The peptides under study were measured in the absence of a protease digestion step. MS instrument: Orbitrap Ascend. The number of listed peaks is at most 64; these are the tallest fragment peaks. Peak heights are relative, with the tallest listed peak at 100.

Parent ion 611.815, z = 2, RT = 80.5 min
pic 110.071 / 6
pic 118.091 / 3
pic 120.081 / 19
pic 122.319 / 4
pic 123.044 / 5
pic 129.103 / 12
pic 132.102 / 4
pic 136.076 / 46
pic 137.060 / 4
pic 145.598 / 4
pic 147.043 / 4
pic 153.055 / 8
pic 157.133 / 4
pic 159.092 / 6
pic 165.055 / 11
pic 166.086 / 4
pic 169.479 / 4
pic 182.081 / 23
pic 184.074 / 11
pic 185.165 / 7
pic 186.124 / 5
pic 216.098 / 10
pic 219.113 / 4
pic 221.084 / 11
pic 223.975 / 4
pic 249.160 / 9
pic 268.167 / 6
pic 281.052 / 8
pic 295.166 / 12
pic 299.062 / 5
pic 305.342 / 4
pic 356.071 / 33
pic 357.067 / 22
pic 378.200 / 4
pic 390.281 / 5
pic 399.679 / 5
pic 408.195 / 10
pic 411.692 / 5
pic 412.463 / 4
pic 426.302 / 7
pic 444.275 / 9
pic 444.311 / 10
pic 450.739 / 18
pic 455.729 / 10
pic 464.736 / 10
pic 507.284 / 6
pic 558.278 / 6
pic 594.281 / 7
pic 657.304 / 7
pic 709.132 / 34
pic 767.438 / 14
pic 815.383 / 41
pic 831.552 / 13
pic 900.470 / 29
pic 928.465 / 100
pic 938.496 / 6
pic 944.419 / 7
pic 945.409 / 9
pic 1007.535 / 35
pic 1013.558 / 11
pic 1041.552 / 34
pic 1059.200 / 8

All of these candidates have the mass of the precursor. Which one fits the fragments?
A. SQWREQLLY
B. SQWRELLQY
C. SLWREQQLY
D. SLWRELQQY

Answer: A (SQWREQLLY). Count the b and y ions that match: 10 for A, 5 for B, 5 for C and 2 for D.

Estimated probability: 99%
Explained peaks:
* 182.081 = y1+
* 295.166 = y2+
* 1007.535 = y7+
* 216.098 = b2+
* 558.278 = b4+
* 815.383 = b6+
* 408.195 = b6++
* 928.465 = b7+
* 464.736 = b7++
* 1041.552 = b8+
* 399.679 = b6-NH3++
* 455.729 = b7-H2O++
* 900.470 = a7+
* 1013.558 = a8+
* 136.076 = Imm-Y
* 159.092 = Imm-W